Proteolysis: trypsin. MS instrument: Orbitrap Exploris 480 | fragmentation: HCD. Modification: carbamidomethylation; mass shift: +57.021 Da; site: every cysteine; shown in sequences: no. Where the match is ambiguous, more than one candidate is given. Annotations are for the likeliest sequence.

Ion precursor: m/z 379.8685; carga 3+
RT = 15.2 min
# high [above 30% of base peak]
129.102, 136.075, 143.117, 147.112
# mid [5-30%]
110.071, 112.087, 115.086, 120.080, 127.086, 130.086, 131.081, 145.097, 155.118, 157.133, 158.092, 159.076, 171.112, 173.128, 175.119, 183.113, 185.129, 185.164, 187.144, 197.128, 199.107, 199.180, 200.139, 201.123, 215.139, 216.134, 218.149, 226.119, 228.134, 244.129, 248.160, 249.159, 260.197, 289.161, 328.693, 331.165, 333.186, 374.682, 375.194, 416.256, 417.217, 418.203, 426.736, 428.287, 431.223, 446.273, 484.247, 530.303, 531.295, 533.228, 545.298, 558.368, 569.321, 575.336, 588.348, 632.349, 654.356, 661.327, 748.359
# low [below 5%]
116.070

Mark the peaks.
112.087 = immonium R-17, 136.075 = immonium Y, 158.092 = y1-17, 175.119 = y1, 249.159 = a2, 289.161 = y3, 331.165 = y6^2, 374.682 = y7^2, 418.203 = y4, 431.223 = y8^2, 533.228 = y5, 661.327 = y6, 748.359 = y7

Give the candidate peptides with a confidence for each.
YILSKDEGGR 0.99

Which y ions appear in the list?
y1, y3, y4, y5, y6, y7 and y8.

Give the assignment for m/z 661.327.
m/z 661.327 is due to y6, that is, the last 6 residues (KDEGGR), charge 1+.

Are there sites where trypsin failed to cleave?
1; cleavage was missed after K5.

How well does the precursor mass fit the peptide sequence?
theoretical_mz=379.8681; error=+1.0 ppm.